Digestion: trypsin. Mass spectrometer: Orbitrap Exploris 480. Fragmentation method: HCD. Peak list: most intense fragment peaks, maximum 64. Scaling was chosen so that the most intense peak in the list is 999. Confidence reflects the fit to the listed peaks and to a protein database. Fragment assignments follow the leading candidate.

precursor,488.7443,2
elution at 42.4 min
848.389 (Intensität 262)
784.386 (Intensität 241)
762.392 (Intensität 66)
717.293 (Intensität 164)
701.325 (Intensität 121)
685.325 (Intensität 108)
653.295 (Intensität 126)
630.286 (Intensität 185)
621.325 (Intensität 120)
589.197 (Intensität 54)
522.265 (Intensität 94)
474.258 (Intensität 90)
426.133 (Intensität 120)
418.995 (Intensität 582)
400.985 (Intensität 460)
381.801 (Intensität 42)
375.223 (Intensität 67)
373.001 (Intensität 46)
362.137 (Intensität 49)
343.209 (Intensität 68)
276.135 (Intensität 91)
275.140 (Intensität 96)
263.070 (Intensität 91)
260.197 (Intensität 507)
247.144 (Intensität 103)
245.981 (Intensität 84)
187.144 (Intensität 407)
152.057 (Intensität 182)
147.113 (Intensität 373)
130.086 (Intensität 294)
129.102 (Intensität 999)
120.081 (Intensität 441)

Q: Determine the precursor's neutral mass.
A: Taking the proton mass 1.00728 off the m/z and then multiplying by 2 gives 975.474 Da.

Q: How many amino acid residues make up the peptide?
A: Its length is 7 residues.

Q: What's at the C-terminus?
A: Lysine (K)

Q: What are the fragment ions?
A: 147.113 (y1) | 260.197 (y2) | 375.223 (y3) | 522.265 (y4) | 685.325 (y5) | 848.389 (y6) | 717.293 (b5) | 129.102 (y1-H2O) | 130.086 (y1-NH3) | 621.325 (y5-CH4SO) | 784.386 (y6-CH4SO) | 275.140 (b2-NH3) | 653.295 (b5-CH4SO) | 426.133 (int. YM(+15.99)D) | 589.197 (int. YYM(+15.99)D)

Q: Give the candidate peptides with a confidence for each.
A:
#1 KYYM(+15.99)DLK (prob. 99%)

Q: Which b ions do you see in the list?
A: b5.

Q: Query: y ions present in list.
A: y1, y2, y3, y4, y5 and y6.